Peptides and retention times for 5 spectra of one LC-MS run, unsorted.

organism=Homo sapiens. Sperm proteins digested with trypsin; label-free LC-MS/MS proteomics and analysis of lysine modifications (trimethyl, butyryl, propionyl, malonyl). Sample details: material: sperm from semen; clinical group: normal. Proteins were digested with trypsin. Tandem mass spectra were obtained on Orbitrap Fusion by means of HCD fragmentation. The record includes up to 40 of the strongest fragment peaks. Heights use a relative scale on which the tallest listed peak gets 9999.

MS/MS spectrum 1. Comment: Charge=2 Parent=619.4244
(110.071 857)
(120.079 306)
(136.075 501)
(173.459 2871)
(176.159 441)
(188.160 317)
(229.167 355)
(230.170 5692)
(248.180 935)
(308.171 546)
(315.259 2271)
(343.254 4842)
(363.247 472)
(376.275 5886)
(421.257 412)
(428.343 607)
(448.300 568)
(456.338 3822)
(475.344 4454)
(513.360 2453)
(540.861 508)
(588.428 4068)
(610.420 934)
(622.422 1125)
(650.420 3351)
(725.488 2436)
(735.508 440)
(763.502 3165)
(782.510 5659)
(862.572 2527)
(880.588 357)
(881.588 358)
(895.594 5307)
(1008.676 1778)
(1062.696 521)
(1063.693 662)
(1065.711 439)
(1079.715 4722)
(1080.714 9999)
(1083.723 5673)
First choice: (+229.16)-LLGHLVK(+229.16) [0.99]
Labelled peaks:
(110.071 857) "immonium H"
(120.079 306) "?"
(136.075 501) "?"
(173.459 2871) "?"
(176.159 441) "?"
(188.160 317) "?"
(229.167 355) "?"
(230.170 5692) "tag ion"
(248.180 935) "?"
(308.171 546) "int. LGH"
(315.259 2271) "a1"
(343.254 4842) "b1"
(363.247 472) "y4(2+)"
(376.275 5886) "y1"
(421.257 412) "int. LGHL"
(428.343 607) "a2"
(448.300 568) "y6(2+)"
(456.338 3822) "b2"
(475.344 4454) "y2"
(513.360 2453) "b3"
(540.861 508) "?"
(588.428 4068) "y3"
(610.420 934) "precursor-18(2+)"
(622.422 1125) "a4"
(650.420 3351) "b4"
(725.488 2436) "y4"
(735.508 440) "a5"
(763.502 3165) "b5"
(782.510 5659) "y5"
(862.572 2527) "b6"
(880.588 357) "?"
(881.588 358) "?"
(895.594 5307) "y6"
(1008.676 1778) "?"
(1062.696 521) "?"
(1063.693 662) "?"
(1065.711 439) "?"
(1079.715 4722) "?"
(1080.714 9999) "?"
(1083.723 5673) "?"
Eluted at 23.5 min

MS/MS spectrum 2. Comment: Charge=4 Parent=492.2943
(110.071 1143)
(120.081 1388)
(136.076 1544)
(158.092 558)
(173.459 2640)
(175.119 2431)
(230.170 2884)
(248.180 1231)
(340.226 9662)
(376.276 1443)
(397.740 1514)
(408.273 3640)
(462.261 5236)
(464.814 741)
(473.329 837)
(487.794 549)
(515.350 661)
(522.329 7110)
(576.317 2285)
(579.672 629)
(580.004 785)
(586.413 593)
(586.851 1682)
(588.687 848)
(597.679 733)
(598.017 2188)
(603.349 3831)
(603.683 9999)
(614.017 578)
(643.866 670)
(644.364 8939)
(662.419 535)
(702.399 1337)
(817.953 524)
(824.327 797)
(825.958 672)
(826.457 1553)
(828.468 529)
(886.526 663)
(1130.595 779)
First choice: (+229.16)-LK(+229.16)DIDEDFK(+229.16)R [0.99]
Labelled peaks:
(110.071 1143) "?"
(120.081 1388) "immonium F"
(136.076 1544) "?"
(158.092 558) "y1-17"
(173.459 2640) "?"
(175.119 2431) "y1"
(230.170 2884) "tag ion"
(248.180 1231) "?"
(340.226 9662) "y3(2+)"
(376.276 1443) "?"
(397.740 1514) "y4(2+)"
(408.273 3640) "b3(2+)"
(462.261 5236) "y5(2+)"
(464.814 741) "b4(2+)"
(473.329 837) "?"
(487.794 549) "precursor-18(4+)"
(515.350 661) "y2-17"
(522.329 7110) "b5(2+)"
(576.317 2285) "y7(2+)"
(579.672 629) "?"
(580.004 785) "?"
(586.413 593) "?"
(586.851 1682) "b6(2+)"
(588.687 848) "?"
(597.679 733) "?"
(598.017 2188) "b9(3+)"
(603.349 3831) "?"
(603.683 9999) "?"
(614.017 578) "?"
(643.866 670) "?"
(644.364 8939) "b7(2+)"
(662.419 535) "y3-17"
(702.399 1337) "?"
(817.953 524) "?"
(824.327 797) "?"
(825.958 672) "?"
(826.457 1553) "?"
(828.468 529) "?"
(886.526 663) "?"
(1130.595 779) "?"
Eluted at 22.3 min

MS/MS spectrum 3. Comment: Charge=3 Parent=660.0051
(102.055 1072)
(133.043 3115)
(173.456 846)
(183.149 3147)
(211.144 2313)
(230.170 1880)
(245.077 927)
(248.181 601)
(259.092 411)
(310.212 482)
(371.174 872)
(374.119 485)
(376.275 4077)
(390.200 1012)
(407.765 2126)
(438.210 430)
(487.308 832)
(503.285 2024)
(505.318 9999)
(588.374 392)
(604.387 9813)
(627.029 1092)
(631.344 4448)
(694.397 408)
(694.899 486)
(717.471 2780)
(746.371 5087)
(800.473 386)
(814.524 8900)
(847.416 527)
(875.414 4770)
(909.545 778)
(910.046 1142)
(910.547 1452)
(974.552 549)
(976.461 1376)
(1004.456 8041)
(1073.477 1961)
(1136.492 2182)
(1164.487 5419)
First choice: (+229.16)-C(+57.02)LQDEEC(+57.02)PLVEK(+229.16) [0.99]
Labelled peaks:
(102.055 1072) "immonium E"
(133.043 3115) "immonium C(cam)"
(173.456 846) "?"
(183.149 3147) "int. PL-28"
(211.144 2313) "int. PL"
(230.170 1880) "tag ion"
(245.077 927) "int. DE"
(248.181 601) "?"
(259.092 411) "int. EE"
(310.212 482) "int. PLV"
(371.174 872) "int. C(+57.02)PL"
(374.119 485) "int. DEE"
(376.275 4077) "y1"
(390.200 1012) "b1"
(407.765 2126) "y5(2+)"
(438.210 430) "?"
(487.308 832) "y2-18"
(503.285 2024) "b2"
(505.318 9999) "y2"
(588.374 392) "?"
(604.387 9813) "y3"
(627.029 1092) "?"
(631.344 4448) "b3"
(694.397 408) "?"
(694.899 486) "?"
(717.471 2780) "y4"
(746.371 5087) "b4"
(800.473 386) "?"
(814.524 8900) "y5"
(847.416 527) "a5"
(875.414 4770) "b5"
(909.545 778) "?"
(910.046 1142) "?"
(910.547 1452) "?"
(974.552 549) "y6"
(976.461 1376) "a6"
(1004.456 8041) "b6"
(1073.477 1961) "?"
(1136.492 2182) "a7"
(1164.487 5419) "b7"
Eluted at 23.3 min

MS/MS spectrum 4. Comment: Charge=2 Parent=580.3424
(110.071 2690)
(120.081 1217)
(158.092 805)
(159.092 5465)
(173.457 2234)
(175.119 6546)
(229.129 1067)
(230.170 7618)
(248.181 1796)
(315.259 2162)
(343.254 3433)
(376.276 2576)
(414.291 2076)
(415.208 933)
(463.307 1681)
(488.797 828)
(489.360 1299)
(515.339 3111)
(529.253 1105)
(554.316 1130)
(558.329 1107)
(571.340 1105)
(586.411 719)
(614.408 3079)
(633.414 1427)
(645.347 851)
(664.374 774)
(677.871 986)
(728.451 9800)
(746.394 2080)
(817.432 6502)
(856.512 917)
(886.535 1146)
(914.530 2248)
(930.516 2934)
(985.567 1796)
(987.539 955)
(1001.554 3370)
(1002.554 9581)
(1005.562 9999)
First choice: (+229.16)-LATVNWAR [0.99]
Labelled peaks:
(110.071 2690) "?"
(120.081 1217) "?"
(158.092 805) "y1-17"
(159.092 5465) "immonium W"
(173.457 2234) "?"
(175.119 6546) "y1"
(229.129 1067) "y2-17"
(230.170 7618) "tag ion"
(248.181 1796) "?"
(315.259 2162) "a1"
(343.254 3433) "b1"
(376.276 2576) "?"
(414.291 2076) "b2"
(415.208 933) "y3-17"
(463.307 1681) "?"
(488.797 828) "?"
(489.360 1299) "?"
(515.339 3111) "b3"
(529.253 1105) "y4-17"
(554.316 1130) "?"
(558.329 1107) "?"
(571.340 1105) "precursor-18(2+)"
(586.411 719) "a4"
(614.408 3079) "b4"
(633.414 1427) "?"
(645.347 851) "y5"
(664.374 774) "?"
(677.871 986) "?"
(728.451 9800) "b5"
(746.394 2080) "y6"
(817.432 6502) "y7"
(856.512 917) "?"
(886.535 1146) "a6"
(914.530 2248) "b6"
(930.516 2934) "?"
(985.567 1796) "b7"
(987.539 955) "?"
(1001.554 3370) "?"
(1002.554 9581) "?"
(1005.562 9999) "?"
Eluted at 24.2 min

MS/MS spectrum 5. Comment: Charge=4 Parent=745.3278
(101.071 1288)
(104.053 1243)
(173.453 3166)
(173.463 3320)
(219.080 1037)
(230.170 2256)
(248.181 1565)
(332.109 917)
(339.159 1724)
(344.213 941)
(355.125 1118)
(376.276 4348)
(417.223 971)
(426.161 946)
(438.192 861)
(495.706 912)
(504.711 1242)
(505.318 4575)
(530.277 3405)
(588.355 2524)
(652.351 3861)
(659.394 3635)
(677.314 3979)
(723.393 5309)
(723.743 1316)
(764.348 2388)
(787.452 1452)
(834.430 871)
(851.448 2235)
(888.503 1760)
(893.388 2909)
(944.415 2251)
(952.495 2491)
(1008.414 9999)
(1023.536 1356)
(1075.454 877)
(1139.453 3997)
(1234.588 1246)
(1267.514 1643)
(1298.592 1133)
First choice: (+229.16)-NADM(+15.99)SEDMQQDAVDC(+57.02)ATQAM(+15.99)EK(+229.16) [0.99]
Labelled peaks:
(101.071 1288) "immonium Q"
(104.053 1243) "immonium M"
(173.453 3166) "?"
(173.463 3320) "?"
(219.080 1037) "int. AM(+15.99)"
(230.170 2256) "tag ion"
(248.181 1565) "?"
(332.109 917) "int. SED"
(339.159 1724) "?"
(344.213 941) "b1"
(355.125 1118) "?"
(376.276 4348) "y1"
(417.223 971) "y5-18(2+)"
(426.161 946) "?"
(438.192 861) "?"
(495.706 912) "?"
(504.711 1242) "?"
(505.318 4575) "y2"
(530.277 3405) "b3"
(588.355 2524) "y3-64"
(652.351 3861) "y3"
(659.394 3635) "y4-64"
(677.314 3979) "b4"
(723.393 5309) "y4"
(723.743 1316) "?"
(764.348 2388) "b5"
(787.452 1452) "y5-64"
(834.430 871) "y5-17"
(851.448 2235) "y5"
(888.503 1760) "y6-64"
(893.388 2909) "b6"
(944.415 2251) "b7-64"
(952.495 2491) "y6"
(1008.414 9999) "b7"
(1023.536 1356) "y7"
(1075.454 877) "b8-64"
(1139.453 3997) "b8"
(1234.588 1246) "y9-64"
(1267.514 1643) "b9"
(1298.592 1133) "y9"
Eluted at 21.8 min